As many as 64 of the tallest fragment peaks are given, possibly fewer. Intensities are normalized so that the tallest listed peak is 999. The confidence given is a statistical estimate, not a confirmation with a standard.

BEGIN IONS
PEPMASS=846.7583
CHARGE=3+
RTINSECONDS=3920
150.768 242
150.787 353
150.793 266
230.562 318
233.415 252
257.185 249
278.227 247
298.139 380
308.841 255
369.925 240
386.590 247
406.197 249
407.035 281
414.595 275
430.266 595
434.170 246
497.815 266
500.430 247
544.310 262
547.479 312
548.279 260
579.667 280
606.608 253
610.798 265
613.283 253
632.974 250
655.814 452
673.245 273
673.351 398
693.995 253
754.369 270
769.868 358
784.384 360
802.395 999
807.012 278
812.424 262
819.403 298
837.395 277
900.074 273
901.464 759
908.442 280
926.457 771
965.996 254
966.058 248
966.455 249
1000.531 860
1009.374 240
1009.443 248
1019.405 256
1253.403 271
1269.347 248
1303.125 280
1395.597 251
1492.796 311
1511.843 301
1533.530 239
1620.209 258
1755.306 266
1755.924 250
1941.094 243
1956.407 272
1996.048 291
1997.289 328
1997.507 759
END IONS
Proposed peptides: {"TKGEEPAAAAPAESEVVVEENPVSK": 0.90}
Calculated monoisotopic mass: 2537.2497 Da
Precursor mass error: +1.3 ppm
Explained intensity: 34%
Protein match: NAD(P)-binding domain-containing protein (CHLRE_06g269050v5, A0A2K3DN68)
Location: 867-891
Taxon: Chlamydomonas reinhardtii
Order taken from the database: T1-A8, P11-S14, E15-V16, P22-K25
Fragment assignments:
| m/z | ion |
|---|---|
| 298.139 | int. EPA |
| 430.266 | y4 |
| 544.310 | y5 |
| 613.283 | int. PAESEV |
| 655.814 | b14 2+ |
| 673.351 | y6 |
| 769.868 | b16 2+ |
| 784.384 | b8 |
| 802.395 | y7 |
| 819.403 | b17 2+ |
| 901.464 | y8 |
| 908.442 | b10-H2O |
| 926.457 | b10 |
| 1000.531 | y9 |

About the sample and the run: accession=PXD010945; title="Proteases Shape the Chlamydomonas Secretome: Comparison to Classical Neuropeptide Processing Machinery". Organism: Chlamydomonas reinhardtii. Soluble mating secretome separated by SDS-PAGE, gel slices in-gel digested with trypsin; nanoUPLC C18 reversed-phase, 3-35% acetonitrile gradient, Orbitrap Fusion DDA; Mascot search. Enzyme used for proteolysis: trypsin. Spectra were acquired on Orbitrap Fusion.